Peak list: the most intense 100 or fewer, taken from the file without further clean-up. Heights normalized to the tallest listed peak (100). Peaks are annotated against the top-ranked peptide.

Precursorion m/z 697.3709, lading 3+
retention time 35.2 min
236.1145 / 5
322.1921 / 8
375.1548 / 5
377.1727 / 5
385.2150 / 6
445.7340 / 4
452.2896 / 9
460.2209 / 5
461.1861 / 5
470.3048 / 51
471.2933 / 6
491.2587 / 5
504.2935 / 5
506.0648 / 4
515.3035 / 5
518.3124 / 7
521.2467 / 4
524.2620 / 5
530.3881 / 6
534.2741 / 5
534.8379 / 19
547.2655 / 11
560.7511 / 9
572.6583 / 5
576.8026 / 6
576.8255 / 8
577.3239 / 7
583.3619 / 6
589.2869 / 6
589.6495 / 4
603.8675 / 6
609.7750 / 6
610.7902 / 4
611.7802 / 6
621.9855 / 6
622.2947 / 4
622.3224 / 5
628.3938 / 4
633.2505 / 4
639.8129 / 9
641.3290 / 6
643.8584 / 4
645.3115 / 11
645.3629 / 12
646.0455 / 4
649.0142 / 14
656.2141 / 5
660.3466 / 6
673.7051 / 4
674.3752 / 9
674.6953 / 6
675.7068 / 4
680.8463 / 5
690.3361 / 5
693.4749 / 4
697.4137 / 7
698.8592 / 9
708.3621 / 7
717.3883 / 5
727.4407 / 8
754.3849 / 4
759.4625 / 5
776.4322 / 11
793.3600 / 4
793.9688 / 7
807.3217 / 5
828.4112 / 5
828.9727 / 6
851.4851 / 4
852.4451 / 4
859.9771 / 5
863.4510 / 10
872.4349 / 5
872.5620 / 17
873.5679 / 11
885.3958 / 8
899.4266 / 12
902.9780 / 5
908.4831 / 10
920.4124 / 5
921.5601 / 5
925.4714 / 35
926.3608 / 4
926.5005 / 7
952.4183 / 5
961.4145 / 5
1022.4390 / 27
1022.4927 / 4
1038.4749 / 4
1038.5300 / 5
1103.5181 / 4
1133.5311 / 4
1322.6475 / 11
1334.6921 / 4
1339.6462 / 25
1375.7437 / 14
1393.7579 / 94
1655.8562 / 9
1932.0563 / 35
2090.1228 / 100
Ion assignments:
b4+: 375.1548
y9++: 534.8379
b11++: 609.7750
y6+: 759.4625
y13++: 793.9688
y7+: 872.5620
y7+ 13C: 873.5679
b8+: 885.3958
b9+: 1022.4390
y16+: 1932.0563
Ranked matches:
1. ASSEEHLMHPVLIEKIEK (confidence 90%)
Modifications: none | Elemental formula: C92H152N24O29S | Theoretical neutral mass: 2089.0878 Da | Error: +1.5 ppm | Share of listed intensity explained: 14% | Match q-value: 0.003 | Order taken from the database: A1-S2, S3-E4, H6-M8, P10-V11, I13-K18

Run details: Derived from Arabidopsis thaliana. Peptides were produced with trypsin as the protease. MS/MS on timsTOF Pro, fragmentation by CID.